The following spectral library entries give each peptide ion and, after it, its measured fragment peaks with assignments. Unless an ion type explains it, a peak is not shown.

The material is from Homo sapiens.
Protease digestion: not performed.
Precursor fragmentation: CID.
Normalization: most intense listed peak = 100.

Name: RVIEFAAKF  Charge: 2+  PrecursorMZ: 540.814
200.138	3	int(AK)
294.180	11	y2
498.303	11	b4
583.321	4	y5
645.371	3	b5
716.407	30	b6
759.445	3	a7
787.444	100	b7
915.538	11	b8
Probability: 99%

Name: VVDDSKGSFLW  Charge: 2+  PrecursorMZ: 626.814
205.097	15	y1
429.198	6	b4
516.226	5	b5
609.304	17	y5
617.800	10	precursor-18^2
824.431	6	y7
935.442	22	b9
1030.518	7	b10-18
1048.529	100	b10
1054.482	82	y9
Probability: 99%

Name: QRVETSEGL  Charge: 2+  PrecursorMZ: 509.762
189.123	29	y2
268.139	8	b2-17
285.166	12	b2
300.155	14	y3-18
318.165	17	y3
405.198	23	y4
406.699	22	b7-18^2
415.704	13	b7^2
435.210	34	b8-18^2
435.697	33	b8-17^2
444.214	54	b8^2
488.236	6	y5-18
495.268	7	b4-18
586.331	7	a5
597.299	10	b5-17
614.325	26	b5
635.292	6	y6
684.332	10	b6-17
701.356	22	b6
734.356	14	y7
812.390	11	b7-18
813.375	31	b7-17
830.400	100	b7
887.424	33	b8
Probability: 99%

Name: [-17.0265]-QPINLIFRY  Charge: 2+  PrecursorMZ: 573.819
182.081	16	y1
294.181	2	a3
304.175	3	int(FR)
338.182	16	y2
417.259	2	int(IFR)
436.218	1	b4
469.778	3	y7^2
483.281	98	b8^2
485.250	32	y3
549.302	31	b5
598.334	21	y4
634.392	2	a6
662.387	31	b6
711.421	2	y5
809.456	17	b7
825.461	17	y6
965.556	100	b8
Probability: 99%